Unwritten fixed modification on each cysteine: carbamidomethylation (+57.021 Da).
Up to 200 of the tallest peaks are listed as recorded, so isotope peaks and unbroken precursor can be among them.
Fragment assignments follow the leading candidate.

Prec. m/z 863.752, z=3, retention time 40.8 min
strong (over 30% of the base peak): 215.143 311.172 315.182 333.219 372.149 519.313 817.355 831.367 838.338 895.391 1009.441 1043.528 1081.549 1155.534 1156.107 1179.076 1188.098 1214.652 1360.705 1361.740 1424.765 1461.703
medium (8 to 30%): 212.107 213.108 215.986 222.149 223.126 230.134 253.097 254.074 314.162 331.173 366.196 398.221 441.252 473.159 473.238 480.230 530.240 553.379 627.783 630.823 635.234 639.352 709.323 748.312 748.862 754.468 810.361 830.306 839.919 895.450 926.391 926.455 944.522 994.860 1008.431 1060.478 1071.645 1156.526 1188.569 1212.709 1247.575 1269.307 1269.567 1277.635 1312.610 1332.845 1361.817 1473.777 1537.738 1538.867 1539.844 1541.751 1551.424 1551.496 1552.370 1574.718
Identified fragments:
mz,ion
215.143,b2
315.182,y3-H2O
372.149,NDAA internal
398.221,HIF internal
630.823,y11-NH3++
748.312,y6
831.367,y7-CH4SO
895.391,y7
895.450,y15++
1008.431,y8
1043.528,y9-CH4SO
1179.076,y21-H2O++
1188.098,y21++
1277.635,y11
1312.610,b12
1360.705,y12-CH4SO
1473.777,y13-CH4SO
1537.738,y13
Plausible peptides: {"TIDVNDAADHIFGLVLM(ox)NDWSAR": 0.90}
Modified residues: oxidation on M17
Calculated mass: 2588.2329 Da
Explained intensity: 30%
Bonds covered: 7 of 22
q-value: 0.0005
Source protein: Fumarylacetoacetase (COLO4_31878, A0A1R3H374)
Protein's organism: Corchorus olitorius
Precursor neutral mass: 2588.234 Da
Order not fixed by the main ion series: T1-I2, D3-A8, D9-H10, I11-F12, G13-V15, N18-R23

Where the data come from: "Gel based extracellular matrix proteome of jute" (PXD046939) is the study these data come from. Source organism: Corchorus olitorius. Sample details: strain: O-4; material: seedling. Proteins were digested with trypsin. Instrument = TripleTOF 6600.